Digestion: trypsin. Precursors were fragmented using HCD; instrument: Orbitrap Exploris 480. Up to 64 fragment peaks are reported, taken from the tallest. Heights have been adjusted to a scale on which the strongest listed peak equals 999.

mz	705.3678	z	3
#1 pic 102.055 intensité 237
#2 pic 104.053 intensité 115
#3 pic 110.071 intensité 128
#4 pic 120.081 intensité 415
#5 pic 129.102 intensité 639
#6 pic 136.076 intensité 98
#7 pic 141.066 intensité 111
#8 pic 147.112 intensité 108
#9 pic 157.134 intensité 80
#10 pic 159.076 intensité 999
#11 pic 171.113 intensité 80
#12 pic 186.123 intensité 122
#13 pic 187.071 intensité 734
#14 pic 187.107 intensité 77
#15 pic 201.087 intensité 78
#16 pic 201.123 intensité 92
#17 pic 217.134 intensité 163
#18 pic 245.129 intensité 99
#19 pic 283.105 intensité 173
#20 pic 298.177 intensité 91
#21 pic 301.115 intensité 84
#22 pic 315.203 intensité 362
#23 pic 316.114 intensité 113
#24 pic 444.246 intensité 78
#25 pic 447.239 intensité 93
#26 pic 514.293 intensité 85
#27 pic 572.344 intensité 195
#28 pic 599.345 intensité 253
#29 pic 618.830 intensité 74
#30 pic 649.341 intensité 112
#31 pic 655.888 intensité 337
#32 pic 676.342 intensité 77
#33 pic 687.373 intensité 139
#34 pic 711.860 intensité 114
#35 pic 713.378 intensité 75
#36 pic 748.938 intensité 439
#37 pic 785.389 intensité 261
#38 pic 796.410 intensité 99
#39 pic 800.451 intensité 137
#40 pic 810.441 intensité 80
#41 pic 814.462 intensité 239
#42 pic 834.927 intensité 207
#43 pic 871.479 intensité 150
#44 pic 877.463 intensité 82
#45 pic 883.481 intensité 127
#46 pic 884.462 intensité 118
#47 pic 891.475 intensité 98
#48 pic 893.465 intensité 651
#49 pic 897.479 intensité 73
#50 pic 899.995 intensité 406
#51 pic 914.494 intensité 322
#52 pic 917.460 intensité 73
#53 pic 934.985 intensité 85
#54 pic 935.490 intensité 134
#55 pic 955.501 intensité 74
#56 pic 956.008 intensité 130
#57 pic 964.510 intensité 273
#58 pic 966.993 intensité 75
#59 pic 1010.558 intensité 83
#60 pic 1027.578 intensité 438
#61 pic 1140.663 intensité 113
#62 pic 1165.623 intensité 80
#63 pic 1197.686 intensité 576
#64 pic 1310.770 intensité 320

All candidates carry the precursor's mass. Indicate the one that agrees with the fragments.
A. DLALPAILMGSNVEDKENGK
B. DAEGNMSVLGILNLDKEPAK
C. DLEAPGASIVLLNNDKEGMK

The peptide is DAEGNMSVLGILNLDKEPAK (B).

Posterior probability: 0.99
Interpreted peaks: imm. E at 102.055 | imm. M at 104.053 | y1-H2O at 129.102 | y1 at 147.112 | a2 at 159.076 | LG internal at 171.113 | b2 at 187.071 | SV internal at 187.107 | AE internal at 201.087 | y2-NH3 at 201.123 | EGN-H2O internal at 283.105 | y3-NH3 at 298.177 | EGN internal at 301.115 | y3 at 315.203 | b3 at 316.114 | y4 at 444.246 | y9²⁺ at 514.293 | y5 at 572.344 | y11²⁺ at 599.345 | y12²⁺ at 655.888 | y6 at 687.373 | y14²⁺ at 748.938 | y7 at 800.451 | y15²⁺ at 814.462 | y16²⁺ at 871.479 | y17-NH3²⁺ at 891.475 | y17²⁺ at 899.995 | y8 at 914.494 | y18-H2O²⁺ at 955.501 | y18-NH3²⁺ at 956.008 | y18²⁺ at 964.510 | y9-NH3 at 1010.558 | y9 at 1027.578 | y10 at 1140.663 | y11 at 1197.686 | y12 at 1310.770